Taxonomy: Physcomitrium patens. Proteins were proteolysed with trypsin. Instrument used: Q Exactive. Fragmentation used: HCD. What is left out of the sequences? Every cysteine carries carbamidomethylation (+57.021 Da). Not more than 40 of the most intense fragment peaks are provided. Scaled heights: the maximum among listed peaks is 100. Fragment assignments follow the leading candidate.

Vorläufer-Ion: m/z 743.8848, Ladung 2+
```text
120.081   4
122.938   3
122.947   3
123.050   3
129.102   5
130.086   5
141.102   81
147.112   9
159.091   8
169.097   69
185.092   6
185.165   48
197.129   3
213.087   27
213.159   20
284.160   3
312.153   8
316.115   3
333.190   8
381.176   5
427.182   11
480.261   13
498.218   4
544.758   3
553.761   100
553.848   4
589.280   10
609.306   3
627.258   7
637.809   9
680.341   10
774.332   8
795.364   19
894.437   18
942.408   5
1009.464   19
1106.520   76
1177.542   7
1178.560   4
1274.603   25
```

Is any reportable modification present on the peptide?
The answer is no.

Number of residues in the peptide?
It has 13 residues.

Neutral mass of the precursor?
The expression (m/z − 1.00728) × 2 evaluates to 1485.755 Da.

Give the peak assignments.
| m/z | ion |
|---|---|
| 147.112 | y1 |
| 333.190 | y2 |
| 480.261 | y3 |
| 609.306 | y4 |
| 680.341 | y5 |
| 795.364 | y6 |
| 894.437 | y7 |
| 1009.464 | y8 |
| 1106.520 | y9 |
| 553.761 | y9++ |
| 1177.542 | y10 |
| 589.280 | y10++ |
| 1274.603 | y11 |
| 637.809 | y11++ |
| 213.159 | b2 |
| 129.102 | y1-H2O |
| 130.086 | y1-NH3 |
| 544.758 | y9-H2O++ |
| 185.165 | a2 |
| 141.102 | int PA-CO |
| 169.097 | int PA |
| 185.092 | int PD-CO |
| 197.129 | int VP |
| 213.087 | int PD |
| 312.153 | int PDV |
| 316.115 | int DAE |
| 381.176 | int PAPD |
| 427.182 | int PDVD |
| 498.218 | int PDVDA |
| 627.258 | int PDVDAE |
| 120.081 | Imm-F |
| 159.091 | Imm-W |

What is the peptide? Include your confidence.
* IVPAPDVDAEFWK | 0.99

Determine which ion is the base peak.
m/z 553.761 represents y9++, namely the last 9 residues (PDVDAEFWK), charge 2+.